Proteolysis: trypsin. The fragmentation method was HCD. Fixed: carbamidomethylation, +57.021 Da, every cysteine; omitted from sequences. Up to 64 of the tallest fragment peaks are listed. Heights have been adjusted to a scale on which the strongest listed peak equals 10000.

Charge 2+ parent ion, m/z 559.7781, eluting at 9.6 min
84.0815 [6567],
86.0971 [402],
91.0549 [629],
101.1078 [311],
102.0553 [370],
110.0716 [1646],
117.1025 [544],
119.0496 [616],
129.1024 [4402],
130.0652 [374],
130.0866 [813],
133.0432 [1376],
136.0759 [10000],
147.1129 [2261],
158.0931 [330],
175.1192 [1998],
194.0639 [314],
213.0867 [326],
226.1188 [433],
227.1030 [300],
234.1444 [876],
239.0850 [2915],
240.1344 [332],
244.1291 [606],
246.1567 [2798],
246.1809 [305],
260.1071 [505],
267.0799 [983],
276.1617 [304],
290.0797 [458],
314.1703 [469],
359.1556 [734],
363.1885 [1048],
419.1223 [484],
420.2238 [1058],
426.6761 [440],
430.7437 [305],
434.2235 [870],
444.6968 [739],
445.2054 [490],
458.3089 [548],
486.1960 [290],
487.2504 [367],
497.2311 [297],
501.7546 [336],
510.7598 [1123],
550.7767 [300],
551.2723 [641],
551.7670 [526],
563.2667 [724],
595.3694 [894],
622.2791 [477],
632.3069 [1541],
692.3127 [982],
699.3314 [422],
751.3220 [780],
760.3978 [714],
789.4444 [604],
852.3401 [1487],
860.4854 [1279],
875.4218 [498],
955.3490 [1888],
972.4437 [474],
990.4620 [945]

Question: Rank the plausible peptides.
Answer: KDDKPDWSK (high, 99%)

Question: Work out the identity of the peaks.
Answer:
| m/z | ion |
|---|---|
| 84.0815 | imm(K-NH3) |
| 101.1078 | a1 |
| 129.1024 | y1-H2O |
| 130.0866 | y1-NH3 |
| 147.1129 | y1 |
| 226.1188 | b2-H2O |
| 227.1030 | b2-NH3 |
| 234.1444 | y2 |
| 244.1291 | b2 |
| 359.1556 | b3 |
| 420.2238 | y3 |
| 487.2504 | b4 |
| 550.7767 | parent-H2O²⁺ |
| 632.3069 | y5 |
| 699.3314 | b6 |
| 760.3978 | y6 |
| 875.4218 | y7 |
| 972.4437 | b8 |
Apparently also in the isolation window: VCAGHHGLIR/2 at m/z 560.30, with y1 175.1192, b2 260.1071, y4 458.3089, y5 595.3694, y7 789.4444, y8 860.4854